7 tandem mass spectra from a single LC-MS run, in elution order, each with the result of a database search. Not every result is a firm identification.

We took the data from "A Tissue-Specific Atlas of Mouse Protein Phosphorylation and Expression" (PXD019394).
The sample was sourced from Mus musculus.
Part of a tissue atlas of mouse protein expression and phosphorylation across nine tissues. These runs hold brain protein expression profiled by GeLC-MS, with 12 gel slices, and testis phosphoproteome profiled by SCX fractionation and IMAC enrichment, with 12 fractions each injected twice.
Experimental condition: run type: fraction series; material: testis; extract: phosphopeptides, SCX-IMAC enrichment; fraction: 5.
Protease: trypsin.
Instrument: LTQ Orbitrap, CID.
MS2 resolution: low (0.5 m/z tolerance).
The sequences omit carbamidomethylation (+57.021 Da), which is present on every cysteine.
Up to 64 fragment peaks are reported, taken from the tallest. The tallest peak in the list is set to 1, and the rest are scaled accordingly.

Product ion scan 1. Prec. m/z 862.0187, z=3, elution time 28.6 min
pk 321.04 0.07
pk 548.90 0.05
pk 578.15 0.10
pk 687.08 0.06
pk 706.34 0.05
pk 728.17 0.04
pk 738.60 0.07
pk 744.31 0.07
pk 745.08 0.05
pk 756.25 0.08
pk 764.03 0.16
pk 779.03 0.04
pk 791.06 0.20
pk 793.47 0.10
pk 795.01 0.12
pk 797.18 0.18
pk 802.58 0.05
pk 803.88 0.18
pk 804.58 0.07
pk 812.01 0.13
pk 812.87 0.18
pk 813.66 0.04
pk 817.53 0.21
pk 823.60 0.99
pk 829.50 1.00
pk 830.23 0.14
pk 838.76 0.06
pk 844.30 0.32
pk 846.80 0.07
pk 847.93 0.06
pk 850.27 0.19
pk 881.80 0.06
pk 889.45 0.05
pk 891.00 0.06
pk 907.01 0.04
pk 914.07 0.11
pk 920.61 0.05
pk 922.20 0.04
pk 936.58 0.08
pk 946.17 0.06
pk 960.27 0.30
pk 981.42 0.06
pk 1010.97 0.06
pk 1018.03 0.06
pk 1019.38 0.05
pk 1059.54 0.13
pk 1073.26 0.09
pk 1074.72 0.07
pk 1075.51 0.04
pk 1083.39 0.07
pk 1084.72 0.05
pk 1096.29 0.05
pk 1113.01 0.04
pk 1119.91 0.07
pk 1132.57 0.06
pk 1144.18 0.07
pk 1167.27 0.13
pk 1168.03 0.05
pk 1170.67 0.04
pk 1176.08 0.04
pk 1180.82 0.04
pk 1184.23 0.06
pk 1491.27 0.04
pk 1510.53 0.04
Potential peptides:
1. EAEQGEQKVDS[Phospho]TELS[Phospho]SQEQSSK (0.60)
2. EAEQGEQKVDS[Phospho]TELSS[Phospho]QEQSSK (0.20)
3. EAEQGEQKVDST[Phospho]ELS[Phospho]SQEQSSK (0.15)
The site of the modification is ambiguous.
Species: Mus musculus
Annotated peaks (best match):
| m/z | ion |
|---|---|
| 321.04 | y3 |
| 578.15 | y5 |
| 706.34 | y6 |
| 756.25 | b13^2+ |
| 764.03 | b14-H3PO4^2+ |
| 793.47 | y13^2+ |
| 803.88 | b14-H2O^2+ |
| 812.87 | b14^2+ |
| 829.50 | p-H3PO4^3+ |
| 891.00 | b16-H3PO4^2+ |
| 960.27 | y8 |
| 981.42 | b9-H2O |
| 1019.38 | b18-H3PO4^2+ |
| 1059.54 | b18-H2O^2+ |
| 1073.26 | y9 |
| 1083.39 | b19-H3PO4^2+ |
| 1096.29 | b10-H2O |
| 1132.57 | b19^2+ |
| 1167.27 | b20-H2O^2+ or b20-NH3^2+ |
| 1170.67 | b21-H3PO4^2+ |
| 1176.08 | b20^2+ |

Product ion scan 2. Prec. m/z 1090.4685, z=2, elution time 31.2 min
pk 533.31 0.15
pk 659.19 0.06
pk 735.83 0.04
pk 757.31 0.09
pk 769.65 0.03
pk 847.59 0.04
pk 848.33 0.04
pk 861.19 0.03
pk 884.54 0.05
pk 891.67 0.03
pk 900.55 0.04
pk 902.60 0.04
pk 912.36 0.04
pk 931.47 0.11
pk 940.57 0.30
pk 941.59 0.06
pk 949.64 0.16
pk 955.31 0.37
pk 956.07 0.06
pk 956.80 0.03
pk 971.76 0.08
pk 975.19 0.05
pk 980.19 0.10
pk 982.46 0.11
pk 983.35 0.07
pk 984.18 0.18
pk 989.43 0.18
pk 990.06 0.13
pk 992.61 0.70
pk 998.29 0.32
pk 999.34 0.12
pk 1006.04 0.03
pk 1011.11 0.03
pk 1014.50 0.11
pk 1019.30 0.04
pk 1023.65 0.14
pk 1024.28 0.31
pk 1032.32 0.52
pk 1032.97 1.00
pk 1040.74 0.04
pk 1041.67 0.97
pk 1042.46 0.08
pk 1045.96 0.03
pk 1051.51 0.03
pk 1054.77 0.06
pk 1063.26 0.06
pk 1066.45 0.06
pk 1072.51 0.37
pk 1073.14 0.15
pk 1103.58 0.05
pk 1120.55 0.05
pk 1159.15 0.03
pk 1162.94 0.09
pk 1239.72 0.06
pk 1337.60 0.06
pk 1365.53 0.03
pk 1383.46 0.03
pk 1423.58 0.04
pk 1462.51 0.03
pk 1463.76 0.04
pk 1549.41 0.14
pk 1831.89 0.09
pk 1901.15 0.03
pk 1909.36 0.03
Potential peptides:
1. SPSSLSANVTSS[Phospho]PKGS[Phospho]PSSSR (0.35)
2. SPSS[Phospho]LSANVTSSPKGS[Phospho]PSSSR (0.10)
3. SPSSLS[Phospho]ANVTSSPKGS[Phospho]PSSSR (0.10)
4. SPS[Phospho]SLSANVTSSPKGS[Phospho]PSSSR (0.10)
The site of the modification is ambiguous.
Annotated peaks (best match):
| m/z | ion |
|---|---|
| 533.31 | y5 |
| 659.19 | y7-H3PO4 |
| 757.31 | y7 |
| 884.54 | y9-H3PO4 |
| 949.64 | y19-H3PO4^2+ |
| 955.31 | y18^2+ |
| 982.46 | y9 |
| 983.35 | y9 M+1 |
| 989.43 | y19-H2O^2+ |
| 998.29 | y20-H3PO4^2+ or y19^2+ |
| 1014.50 | b11-NH3 |
| 1041.67 | p-H3PO4^2+ |
| 1051.51 | y10-H3PO4 |
| 1239.72 | y12-H3PO4 |
| 1337.60 | y12 |
| 1423.58 | b14 |
| 1463.76 | b15-NH3 |
| 1831.89 | b18 |

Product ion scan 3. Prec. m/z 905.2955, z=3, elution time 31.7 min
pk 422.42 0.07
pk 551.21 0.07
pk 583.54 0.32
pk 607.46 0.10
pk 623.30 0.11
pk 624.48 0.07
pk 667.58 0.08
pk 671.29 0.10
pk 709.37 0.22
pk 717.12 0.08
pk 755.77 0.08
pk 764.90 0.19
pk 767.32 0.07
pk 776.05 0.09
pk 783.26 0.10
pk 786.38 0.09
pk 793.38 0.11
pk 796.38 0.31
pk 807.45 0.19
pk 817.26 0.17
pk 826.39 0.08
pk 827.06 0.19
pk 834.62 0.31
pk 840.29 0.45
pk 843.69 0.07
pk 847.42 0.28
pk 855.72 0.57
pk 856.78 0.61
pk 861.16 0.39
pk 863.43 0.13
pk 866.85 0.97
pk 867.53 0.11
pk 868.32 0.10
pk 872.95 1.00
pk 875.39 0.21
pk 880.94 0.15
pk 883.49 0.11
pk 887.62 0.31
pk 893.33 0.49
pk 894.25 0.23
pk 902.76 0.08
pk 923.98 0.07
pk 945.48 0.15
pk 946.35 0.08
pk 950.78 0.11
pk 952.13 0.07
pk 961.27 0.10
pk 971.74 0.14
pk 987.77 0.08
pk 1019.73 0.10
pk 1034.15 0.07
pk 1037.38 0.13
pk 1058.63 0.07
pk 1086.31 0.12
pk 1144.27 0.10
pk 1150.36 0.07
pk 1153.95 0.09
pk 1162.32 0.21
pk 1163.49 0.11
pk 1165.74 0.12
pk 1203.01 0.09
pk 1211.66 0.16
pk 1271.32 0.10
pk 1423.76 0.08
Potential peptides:
1. YESYGMHS[Phospho]DDDANS[Phospho]DASSACSER (0.75)
2. YES[Phospho]YGMHSDDDANS[Phospho]DASSACSER (0.15)
The site of the modification is ambiguous.
Species: Mus musculus
Annotated peaks (best match):
| m/z | ion |
|---|---|
| 551.21 | y4 |
| 583.54 | y11-H3PO4^2+ |
| 667.58 | y12^2+ |
| 709.37 | y6 |
| 783.26 | b13^2+ or y14^2+ |
| 796.38 | y7 |
| 840.29 | y15^2+ |
| 866.85 | b14^2+ |
| 867.53 | y8 |
| 872.95 | p-H3PO4^3+ |
| 875.39 | b15-H3PO4^2+ |
| 923.98 | y16^2+ |
| 950.78 | b16-H2O^2+ |
| 1037.38 | y19-H3PO4^2+ |
| 1086.31 | y19^2+ |
| 1150.36 | b9 |
| 1162.32 | b20^2+ or y21-H3PO4^2+ |
| 1211.66 | y21^2+ |

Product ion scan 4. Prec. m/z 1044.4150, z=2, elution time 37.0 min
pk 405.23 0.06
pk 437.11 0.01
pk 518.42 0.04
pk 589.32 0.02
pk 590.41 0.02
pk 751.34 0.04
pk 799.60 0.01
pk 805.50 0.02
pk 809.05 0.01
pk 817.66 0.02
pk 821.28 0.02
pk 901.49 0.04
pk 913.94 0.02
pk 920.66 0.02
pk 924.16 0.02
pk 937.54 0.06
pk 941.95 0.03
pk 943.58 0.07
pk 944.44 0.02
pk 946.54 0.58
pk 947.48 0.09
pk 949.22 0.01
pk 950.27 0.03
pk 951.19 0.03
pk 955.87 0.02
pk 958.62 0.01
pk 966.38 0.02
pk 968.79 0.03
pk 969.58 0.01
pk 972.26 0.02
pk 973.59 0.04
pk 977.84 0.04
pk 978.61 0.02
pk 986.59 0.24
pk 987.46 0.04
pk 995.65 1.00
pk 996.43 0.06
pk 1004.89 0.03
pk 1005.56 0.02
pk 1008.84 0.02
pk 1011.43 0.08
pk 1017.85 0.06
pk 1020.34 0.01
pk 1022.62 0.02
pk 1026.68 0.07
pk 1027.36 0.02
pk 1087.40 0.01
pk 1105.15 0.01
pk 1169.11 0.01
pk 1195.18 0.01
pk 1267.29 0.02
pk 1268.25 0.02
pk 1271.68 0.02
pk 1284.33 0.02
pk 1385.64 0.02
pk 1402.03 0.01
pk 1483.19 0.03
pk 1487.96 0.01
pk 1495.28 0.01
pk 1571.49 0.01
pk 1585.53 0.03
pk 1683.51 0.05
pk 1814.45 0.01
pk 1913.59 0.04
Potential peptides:
1. STSVDDTDKS[Phospho]S[Phospho]SEAIMVR (0.70)
2. STSVDDTDKS[Phospho]SS[Phospho]EAIMVR (0.20)
3. STSVDDTDKSS[Phospho]S[Phospho]EAIMVR (0.05)
The site of the modification is ambiguous.
Species: Mus musculus
Annotated peaks (best match):
| m/z | ion |
|---|---|
| 405.23 | y3 |
| 518.42 | y4 |
| 589.32 | y5 |
| 805.50 | y7 |
| 901.49 | y16-H3PO4^2+ |
| 950.27 | y16^2+ |
| 972.26 | y8 |
| 995.65 | p-H3PO4^2+ |
| 1267.29 | y10 |
| 1268.25 | y10 M+1 |
| 1385.64 | y12-H3PO4 |
| 1585.53 | b15-H3PO4 |
| 1683.51 | b15 |
| 1913.59 | b17 |

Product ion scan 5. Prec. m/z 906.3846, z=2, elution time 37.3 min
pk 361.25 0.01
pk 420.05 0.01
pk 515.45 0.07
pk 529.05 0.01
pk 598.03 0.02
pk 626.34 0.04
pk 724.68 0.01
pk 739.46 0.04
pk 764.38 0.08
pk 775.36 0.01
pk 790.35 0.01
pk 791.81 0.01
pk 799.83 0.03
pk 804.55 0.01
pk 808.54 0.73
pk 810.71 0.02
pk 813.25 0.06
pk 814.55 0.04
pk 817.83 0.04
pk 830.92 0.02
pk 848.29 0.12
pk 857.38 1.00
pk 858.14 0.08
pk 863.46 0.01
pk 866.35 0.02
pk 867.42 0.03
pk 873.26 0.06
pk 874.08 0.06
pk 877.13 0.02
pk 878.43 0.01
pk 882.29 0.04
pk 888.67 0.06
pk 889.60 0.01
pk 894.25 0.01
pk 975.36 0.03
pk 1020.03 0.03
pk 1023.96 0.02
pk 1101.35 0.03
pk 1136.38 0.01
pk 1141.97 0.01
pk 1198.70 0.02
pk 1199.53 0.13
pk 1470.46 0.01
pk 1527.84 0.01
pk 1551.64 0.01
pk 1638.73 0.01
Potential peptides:
1. SVPTAYRMS[Phospho]GS[Phospho]PGVSR (0.80)
2. SVPT[Phospho]AYRMSGS[Phospho]PGVSR (0.05)
The site of the modification is ambiguous.
Species: Mus musculus
Annotated peaks (best match):
| m/z | ion |
|---|---|
| 361.25 | y3 |
| 515.45 | y5 |
| 739.46 | y7 |
| 764.38 | y14-H3PO4^2+ |
| 808.54 | y8-H3PO4 |
| 813.25 | y14^2+ |
| 857.38 | p-H3PO4^2+ |
| 975.36 | b9-H3PO4 |
| 1199.53 | b11-H3PO4 |

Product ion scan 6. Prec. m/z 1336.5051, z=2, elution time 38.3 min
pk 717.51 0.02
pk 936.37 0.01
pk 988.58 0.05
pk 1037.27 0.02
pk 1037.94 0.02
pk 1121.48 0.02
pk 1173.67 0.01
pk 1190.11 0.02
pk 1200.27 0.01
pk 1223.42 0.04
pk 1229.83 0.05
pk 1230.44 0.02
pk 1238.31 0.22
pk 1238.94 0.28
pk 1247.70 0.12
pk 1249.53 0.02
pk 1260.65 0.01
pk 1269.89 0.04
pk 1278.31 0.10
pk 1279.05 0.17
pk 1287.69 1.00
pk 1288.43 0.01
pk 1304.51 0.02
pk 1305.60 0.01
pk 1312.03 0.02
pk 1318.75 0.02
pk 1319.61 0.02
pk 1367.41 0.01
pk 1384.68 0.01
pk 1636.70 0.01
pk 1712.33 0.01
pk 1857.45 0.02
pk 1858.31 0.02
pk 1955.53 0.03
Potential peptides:
1. [Gln->pyro-Glu]-QNGSNDS[Phospho]DRYS[Phospho]DNDEDSKIELK (0.40)
2. [Gln->pyro-Glu]-QNGSNDSDRY[Phospho]S[Phospho]DNDEDSKIELK (0.30)
3. [Gln->pyro-Glu]-QNGS[Phospho]NDSDRYS[Phospho]DNDEDSKIELK (0.10)
The site of the modification is ambiguous.
Species: Mus musculus
Annotated peaks (best match):
| m/z | ion |
|---|---|
| 717.51 | y6 |
| 988.58 | y16-H3PO4^2+ |
| 1037.27 | b9 |
| 1287.69 | p-H3PO4^2+ |
| 1367.41 | b11 |
| 1955.53 | b16 |

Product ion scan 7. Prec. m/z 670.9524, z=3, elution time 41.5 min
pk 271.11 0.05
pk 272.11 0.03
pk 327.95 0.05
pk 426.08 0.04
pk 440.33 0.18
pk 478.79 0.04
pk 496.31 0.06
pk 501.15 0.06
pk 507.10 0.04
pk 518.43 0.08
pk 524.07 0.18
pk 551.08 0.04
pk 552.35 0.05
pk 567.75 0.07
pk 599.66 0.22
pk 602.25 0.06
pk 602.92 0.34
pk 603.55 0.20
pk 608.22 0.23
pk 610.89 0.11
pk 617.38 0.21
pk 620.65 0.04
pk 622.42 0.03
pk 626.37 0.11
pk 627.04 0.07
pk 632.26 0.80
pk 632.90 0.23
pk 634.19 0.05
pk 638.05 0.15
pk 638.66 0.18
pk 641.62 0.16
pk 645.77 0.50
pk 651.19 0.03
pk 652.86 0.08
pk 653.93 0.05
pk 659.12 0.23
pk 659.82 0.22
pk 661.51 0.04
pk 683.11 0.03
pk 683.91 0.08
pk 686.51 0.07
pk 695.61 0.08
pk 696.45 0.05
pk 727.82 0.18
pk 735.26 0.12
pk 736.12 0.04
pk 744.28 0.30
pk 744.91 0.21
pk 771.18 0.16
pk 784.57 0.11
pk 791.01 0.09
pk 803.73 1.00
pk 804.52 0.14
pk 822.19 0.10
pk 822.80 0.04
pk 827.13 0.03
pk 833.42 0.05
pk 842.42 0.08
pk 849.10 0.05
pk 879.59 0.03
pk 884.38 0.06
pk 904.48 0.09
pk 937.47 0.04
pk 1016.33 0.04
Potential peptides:
1. CS[Phospho]PVPGLSSS[Phospho]PSGSPLHGK (0.65)
2. CS[Phospho]PVPGLSS[Phospho]SPSGSPLHGK (0.25)
3. CS[Phospho]PVPGLS[Phospho]SSPSGSPLHGK (0.05)
The site of the modification is ambiguous.
Species: Mus musculus
Annotated peaks (best match):
| m/z | ion |
|---|---|
| 327.95 | b2 |
| 426.08 | b4-H3PO4 |
| 440.33 | y9^2+ |
| 524.07 | b4 |
| 610.89 | y12^2+ |
| 744.28 | y15^2+ |
| 842.42 | y17^2+ |
| 879.59 | y9 |
| 904.48 | b17^2+ |